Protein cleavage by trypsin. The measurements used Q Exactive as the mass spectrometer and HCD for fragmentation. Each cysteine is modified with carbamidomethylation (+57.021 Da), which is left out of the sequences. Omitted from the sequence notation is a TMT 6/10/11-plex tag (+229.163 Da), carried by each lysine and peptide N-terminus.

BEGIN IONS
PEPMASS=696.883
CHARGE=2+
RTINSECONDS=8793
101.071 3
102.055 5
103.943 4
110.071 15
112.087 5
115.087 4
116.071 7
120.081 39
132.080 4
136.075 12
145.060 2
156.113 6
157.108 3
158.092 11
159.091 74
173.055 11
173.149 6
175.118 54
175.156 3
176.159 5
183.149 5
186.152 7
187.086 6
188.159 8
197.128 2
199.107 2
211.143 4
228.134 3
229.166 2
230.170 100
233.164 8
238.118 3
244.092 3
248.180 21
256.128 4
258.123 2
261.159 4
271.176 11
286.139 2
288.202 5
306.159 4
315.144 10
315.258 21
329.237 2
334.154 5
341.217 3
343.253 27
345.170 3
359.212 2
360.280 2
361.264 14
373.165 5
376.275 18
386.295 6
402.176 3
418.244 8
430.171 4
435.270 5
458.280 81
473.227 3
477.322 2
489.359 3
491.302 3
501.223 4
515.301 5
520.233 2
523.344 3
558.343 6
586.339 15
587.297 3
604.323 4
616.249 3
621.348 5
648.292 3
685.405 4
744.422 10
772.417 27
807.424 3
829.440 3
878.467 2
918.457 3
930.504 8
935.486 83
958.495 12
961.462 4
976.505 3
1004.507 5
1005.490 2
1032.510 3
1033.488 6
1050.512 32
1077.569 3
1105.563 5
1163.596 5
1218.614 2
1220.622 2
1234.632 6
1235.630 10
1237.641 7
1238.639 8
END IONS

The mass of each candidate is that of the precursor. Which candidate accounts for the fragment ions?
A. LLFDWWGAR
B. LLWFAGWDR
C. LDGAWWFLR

Best fit: C

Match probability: 99%
Fragment annotation: 112.087: R-NH3 immonium | 120.081: F immonium | 145.060: DG-CO internal | 157.108: y1-H2O | 158.092: y1-NH3 | 159.091: W immonium | 173.055: DG internal | 175.118: y1 | 230.170: cleaved tag | 233.164: FL-CO internal | 244.092: DGA internal | 258.123: AW internal | 261.159: FL internal | 271.176: y2-NH3 | 288.202: y2 | 306.159: WF-CO internal | 315.144: GAW internal | 315.258: a1 | 334.154: WF internal | 343.253: b1 | 345.170: WW-CO internal | 373.165: WW internal | 418.244: y3-NH3 | 430.171: DGAW internal | 435.270: y3 | 458.280: b2 | 501.223: GAWW internal | 515.301: b3 | 520.233: WWF internal | 558.343: a4 | 586.339: b4 | 604.323: y4-NH3 | 621.348: y4 | 744.422: a5 | 772.417: b5 | 807.424: y5 | 878.467: y6 | 918.457: y7-NH3 | 930.504: a6 | 935.486: y7 | 958.495: b6 | 1032.510: y8-H2O | 1033.488: y8-NH3 | 1050.512: y8 | 1077.569: a7 | 1105.563: b7